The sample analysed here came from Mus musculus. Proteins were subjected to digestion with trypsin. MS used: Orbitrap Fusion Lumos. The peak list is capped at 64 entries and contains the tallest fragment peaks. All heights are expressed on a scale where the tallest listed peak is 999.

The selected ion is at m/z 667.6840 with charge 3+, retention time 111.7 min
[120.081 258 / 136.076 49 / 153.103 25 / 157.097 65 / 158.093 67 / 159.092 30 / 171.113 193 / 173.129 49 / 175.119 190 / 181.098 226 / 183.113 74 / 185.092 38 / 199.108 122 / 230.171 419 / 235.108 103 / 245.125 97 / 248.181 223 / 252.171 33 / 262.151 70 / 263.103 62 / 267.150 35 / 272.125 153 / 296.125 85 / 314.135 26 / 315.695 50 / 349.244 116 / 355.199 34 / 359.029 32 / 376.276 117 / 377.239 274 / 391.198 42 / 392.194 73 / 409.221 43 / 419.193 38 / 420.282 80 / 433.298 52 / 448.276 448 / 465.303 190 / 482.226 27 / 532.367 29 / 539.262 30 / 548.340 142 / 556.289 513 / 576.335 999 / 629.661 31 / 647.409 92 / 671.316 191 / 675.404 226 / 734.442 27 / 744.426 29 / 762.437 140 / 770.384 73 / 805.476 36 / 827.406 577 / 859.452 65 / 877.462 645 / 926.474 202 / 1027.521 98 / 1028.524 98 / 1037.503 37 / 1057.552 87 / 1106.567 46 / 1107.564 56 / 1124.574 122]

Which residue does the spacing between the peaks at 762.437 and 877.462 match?
The spacing comes out at 115.025. That corresponds to aspartate (D), residue mass 115.027.

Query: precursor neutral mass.
Take the m/z, subtract 1.00728, multiply what remains by 3, and you get 2000.030 Da.

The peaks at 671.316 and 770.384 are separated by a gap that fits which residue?
Here the gap is 99.068, a match for valine (V) with its residue mass of 99.068.

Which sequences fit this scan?
* (+229.16)-FAQVSDPTVGVDFFSR, 0.99

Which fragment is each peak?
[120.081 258 F immonium / 136.076 49 n/a / 153.103 25 n/a / 157.097 65 int VG / 158.093 67 y1-NH3+ / 159.092 30 n/a / 171.113 193 int PT-CO / 173.129 49 n/a / 175.119 190 y1+ / 181.098 226 int PT-H2O / 183.113 74 n/a / 185.092 38 n/a / 199.108 122 int PT / 230.171 419 whole tag / 235.108 103 int FS / 245.125 97 y2-NH3+ / 248.181 223 n/a / 252.171 33 n/a / 262.151 70 y2+ / 263.103 62 int DF / 267.150 35 n/a / 272.125 153 int GVD / 296.125 85 int DPT-H2O / 314.135 26 int DPT / 315.695 50 n/a / 349.244 116 a1+ / 355.199 34 int PTVG / 359.029 32 n/a / 376.276 117 n/a / 377.239 274 b1+ / 391.198 42 n/a / 392.194 73 y3-NH3+ / 409.221 43 y3+ / 419.193 38 int GVDF / 420.282 80 a2+ / 433.298 52 n/a / 448.276 448 b2+ / 465.303 190 n/a / 482.226 27 n/a / 532.367 29 n/a / 539.262 30 y4-NH3+ / 548.340 142 a3+ / 556.289 513 y4+ / 576.335 999 b3+ / 629.661 31 n/a / 647.409 92 a4+ / 671.316 191 y5+ / 675.404 226 b4+ / 734.442 27 a5+ / 744.426 29 b5-H2O+ / 762.437 140 b5+ / 770.384 73 y6+ / 805.476 36 n/a / 827.406 577 y7+ / 859.452 65 b6-H2O+ / 877.462 645 b6+ / 926.474 202 y8+ / 1027.521 98 y9+ / 1028.524 98 y9+ isotope / 1037.503 37 n/a / 1057.552 87 b8-H2O+ / 1106.567 46 y10-H2O+ / 1107.564 56 y10-H2O+ isotope / 1124.574 122 y10+]

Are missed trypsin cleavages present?
None present.

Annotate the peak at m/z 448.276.
At m/z 448.276: b2+, corresponding to the first 2 residues (FA), charge 1+.